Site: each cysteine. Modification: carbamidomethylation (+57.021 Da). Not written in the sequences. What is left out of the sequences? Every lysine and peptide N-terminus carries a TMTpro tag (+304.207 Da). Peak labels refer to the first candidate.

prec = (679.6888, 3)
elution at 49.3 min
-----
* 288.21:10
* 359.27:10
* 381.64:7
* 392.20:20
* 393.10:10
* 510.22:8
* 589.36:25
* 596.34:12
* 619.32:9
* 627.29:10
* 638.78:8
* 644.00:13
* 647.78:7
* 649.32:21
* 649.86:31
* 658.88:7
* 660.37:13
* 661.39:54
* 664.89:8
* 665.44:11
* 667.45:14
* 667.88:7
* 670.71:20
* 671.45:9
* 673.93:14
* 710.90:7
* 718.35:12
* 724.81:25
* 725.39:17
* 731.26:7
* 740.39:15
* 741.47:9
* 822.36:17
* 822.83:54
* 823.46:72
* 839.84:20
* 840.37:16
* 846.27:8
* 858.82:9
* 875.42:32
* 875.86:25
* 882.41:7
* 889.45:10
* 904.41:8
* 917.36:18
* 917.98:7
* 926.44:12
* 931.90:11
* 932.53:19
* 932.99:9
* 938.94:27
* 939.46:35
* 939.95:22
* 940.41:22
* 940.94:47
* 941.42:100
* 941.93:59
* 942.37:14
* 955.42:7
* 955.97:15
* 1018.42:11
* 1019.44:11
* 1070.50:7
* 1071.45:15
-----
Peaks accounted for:
ion	m/z
y2 +LR	288.21
y3 +A	359.27
y5 +TE	589.36
y6 +E	718.35
y7 +Q	846.27
y8 +A	917.36
y9 +T	1018.42
y12^2 +SGL	638.78
b4^2	381.64
b7 +SGL	1019.44
b9^2 +TA	596.34
b10^2 +Q	660.37
b11^2 +E	724.81
b13^2 +TE	839.84
b14^2 +A	875.42
b15^2 +L	931.90
b6-NH3	889.45
y9^2 or b7^2	510.22
p-H2O^3	673.93
Possible peptides:
  GRDESGLTAQETEALR, 0.99
Modified residues: only the fixed ones | Chemical formula: C77[13C]7H142N24[15N]2O32 | Mass error: -0.7 ppm | Explained intensity: 22% | Cleavages seen: 9 of 15 | From protein: Erythropoiesis-stimulating protein (KY5_0477c, A0A291Q1X6) | Protein positions: 277-292 | Protein's organism: Streptomyces formicae | Precursor neutral mass: 2036.045 Da

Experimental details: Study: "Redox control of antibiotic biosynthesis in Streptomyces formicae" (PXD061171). Taxonomy: Streptomyces formicae. Experimental condition: material: whole-cell biomass; medium: SFM agar; time: 5 days growth. Protein cleavage by trypsin. Measured on Orbitrap Eclipse (CID). Fragments were measured at unit resolution, so match them within 0.5 m/z.